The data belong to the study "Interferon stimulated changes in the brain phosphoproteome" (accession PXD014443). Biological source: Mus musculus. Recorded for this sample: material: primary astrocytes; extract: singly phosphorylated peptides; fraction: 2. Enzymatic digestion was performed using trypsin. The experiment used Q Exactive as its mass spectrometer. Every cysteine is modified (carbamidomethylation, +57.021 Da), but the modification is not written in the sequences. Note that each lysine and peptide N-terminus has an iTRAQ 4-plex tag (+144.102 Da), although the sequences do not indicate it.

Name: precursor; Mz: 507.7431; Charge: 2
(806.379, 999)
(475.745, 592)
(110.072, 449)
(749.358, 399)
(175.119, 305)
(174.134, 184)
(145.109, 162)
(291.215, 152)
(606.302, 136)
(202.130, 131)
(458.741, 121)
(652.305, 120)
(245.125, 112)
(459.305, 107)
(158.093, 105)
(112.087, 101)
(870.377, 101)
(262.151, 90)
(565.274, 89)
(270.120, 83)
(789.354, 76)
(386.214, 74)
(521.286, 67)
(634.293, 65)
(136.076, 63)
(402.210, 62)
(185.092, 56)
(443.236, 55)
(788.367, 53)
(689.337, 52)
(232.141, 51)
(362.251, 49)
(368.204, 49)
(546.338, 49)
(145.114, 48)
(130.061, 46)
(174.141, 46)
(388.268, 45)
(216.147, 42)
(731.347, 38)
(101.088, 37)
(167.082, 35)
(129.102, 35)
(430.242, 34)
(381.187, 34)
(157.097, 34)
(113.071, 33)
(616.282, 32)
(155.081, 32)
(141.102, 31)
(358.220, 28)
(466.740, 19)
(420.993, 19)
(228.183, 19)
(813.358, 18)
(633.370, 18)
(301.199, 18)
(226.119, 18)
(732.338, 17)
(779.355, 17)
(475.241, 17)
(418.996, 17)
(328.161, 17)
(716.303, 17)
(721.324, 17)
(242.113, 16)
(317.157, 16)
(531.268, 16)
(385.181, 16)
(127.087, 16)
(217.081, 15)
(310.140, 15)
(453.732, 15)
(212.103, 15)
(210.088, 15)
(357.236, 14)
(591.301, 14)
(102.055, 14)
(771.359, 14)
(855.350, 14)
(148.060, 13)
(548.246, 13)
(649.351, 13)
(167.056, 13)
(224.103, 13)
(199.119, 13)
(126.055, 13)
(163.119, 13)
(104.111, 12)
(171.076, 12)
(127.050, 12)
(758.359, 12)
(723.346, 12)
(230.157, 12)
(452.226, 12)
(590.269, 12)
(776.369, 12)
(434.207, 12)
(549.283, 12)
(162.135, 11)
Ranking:
1) GPSYGM[Oxidation]SR [0.99]
Modified residues: oxidation on M6 | Formula: C39[13C]3H67N12[15N]O14S | Precursor error: -0.6 ppm | Matched intensity: 45% | Backbone bonds with an ion: 7 of 7 | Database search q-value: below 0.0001 | Protein: Transgelin (Tagln, P37804) | Protein's organism: Mus musculus | Order not fixed by the main ion series: none
Interpreted peaks: 112.087: imm. R-17, 136.076: imm. Y, 145.109: tag ion, 158.093: y1-17, 174.134: a1, 175.119: y1, 202.130: b1, 245.125: y2-17, 262.151: y2, 358.220: a3, 368.204: b3-18, 386.214: b3, 402.210: y4-64, 475.745: precursor-64^2+, 521.286: a4, 531.268: b4-18, 549.283: b4, 565.274: y5-64, 606.302: b5, 652.305: y6-64, 689.337: b6-64, 716.303: y6, 749.358: y7-64, 776.369: b7-64, 813.358: y7